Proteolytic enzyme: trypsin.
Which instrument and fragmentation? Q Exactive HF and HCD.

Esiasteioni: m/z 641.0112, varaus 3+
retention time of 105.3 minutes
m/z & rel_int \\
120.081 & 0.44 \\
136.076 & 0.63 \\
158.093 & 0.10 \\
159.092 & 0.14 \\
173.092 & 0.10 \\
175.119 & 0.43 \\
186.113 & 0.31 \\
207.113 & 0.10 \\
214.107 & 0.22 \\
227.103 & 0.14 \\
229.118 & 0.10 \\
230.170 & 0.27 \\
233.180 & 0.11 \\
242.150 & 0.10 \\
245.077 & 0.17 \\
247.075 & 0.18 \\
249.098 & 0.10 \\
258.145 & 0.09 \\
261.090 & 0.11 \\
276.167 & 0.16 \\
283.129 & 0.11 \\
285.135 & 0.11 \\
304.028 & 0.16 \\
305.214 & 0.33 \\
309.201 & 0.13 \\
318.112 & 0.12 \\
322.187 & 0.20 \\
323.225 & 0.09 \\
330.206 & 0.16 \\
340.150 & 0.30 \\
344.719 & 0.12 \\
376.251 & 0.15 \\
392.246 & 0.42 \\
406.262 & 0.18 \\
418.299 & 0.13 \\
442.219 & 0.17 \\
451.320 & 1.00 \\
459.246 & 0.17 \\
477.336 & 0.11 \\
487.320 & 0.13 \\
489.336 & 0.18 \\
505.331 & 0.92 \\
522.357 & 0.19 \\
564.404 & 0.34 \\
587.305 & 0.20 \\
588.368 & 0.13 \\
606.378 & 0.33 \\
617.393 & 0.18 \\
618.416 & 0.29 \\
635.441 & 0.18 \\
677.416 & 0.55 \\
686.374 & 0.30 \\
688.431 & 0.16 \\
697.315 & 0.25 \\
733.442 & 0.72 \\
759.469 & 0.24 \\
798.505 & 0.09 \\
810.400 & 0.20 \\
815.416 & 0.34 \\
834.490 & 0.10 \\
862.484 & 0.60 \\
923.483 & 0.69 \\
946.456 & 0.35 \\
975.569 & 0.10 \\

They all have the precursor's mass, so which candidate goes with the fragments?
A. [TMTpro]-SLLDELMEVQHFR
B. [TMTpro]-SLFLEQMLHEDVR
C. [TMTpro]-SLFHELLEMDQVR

A
Match counts for b and y ions: 13 for A, 3 for B and 3 for C.

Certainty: confident
Peak identities: {"505.331": "b2+", "733.442": "b4+", "862.484": "b5+", "120.081": "F immonium", "175.119": "y1+", "392.246": "b1+", "946.456": "y7+", "815.416": "y6+", "305.214": "intact tag", "686.374": "y5+", "618.416": "b3+", "587.305": "y4+", "322.187": "y2+", "459.246": "y3+", "442.219": "y3-NH3+", "487.320": "b2-H2O+", "477.336": "a2+", "834.490": "a5+", "158.093": "y1-NH3+", "975.569": "b6+"}